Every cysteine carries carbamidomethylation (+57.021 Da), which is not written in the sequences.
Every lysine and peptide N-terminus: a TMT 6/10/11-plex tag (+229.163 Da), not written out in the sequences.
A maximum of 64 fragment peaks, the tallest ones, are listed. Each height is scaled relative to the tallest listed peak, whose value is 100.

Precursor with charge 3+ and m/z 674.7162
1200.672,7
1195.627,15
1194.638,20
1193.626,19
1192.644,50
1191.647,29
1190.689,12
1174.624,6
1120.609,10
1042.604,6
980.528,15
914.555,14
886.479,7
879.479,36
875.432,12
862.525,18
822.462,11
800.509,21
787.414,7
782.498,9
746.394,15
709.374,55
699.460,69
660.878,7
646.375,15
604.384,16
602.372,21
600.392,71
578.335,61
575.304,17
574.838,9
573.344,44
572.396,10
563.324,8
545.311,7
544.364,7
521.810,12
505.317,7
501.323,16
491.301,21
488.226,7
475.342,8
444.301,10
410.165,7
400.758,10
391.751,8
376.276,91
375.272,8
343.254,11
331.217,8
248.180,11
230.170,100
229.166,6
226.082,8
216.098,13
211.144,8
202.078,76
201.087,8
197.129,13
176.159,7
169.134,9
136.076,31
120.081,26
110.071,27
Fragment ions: 230.17 tag ion | 331.22 b1 | 376.28 y1 | 444.30 b2 | 491.30 y2 | 501.32 b3 | 572.40 a4 | 578.34 y3 | 600.39 b4 | 699.46 b5 | 709.37 y4 | 782.50 b6-H2O | 800.51 b6 | 822.46 y5 | 879.48 y6 | 914.56 b7 | 980.53 y7 | 1042.60 b8 | 1200.67 b10
Candidate sequences: {"TIGVVTNQTGLMSDK": 0.99}
Mods: only the fixed ones | Formula: C81[13C]8H154N20[15N]2O28S | Mass error: +1.7 ppm | Matched intensity: 48% | Cleavages seen: 14 of 14 | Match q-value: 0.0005 | Order not fixed by the main ion series: none

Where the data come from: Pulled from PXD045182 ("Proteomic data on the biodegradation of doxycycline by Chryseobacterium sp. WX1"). Taxonomy: Chryseobacterium sp. P567. Enzymatic digestion was performed using trypsin. Instrument: Orbitrap Exploris 480 (fragmentation by HCD).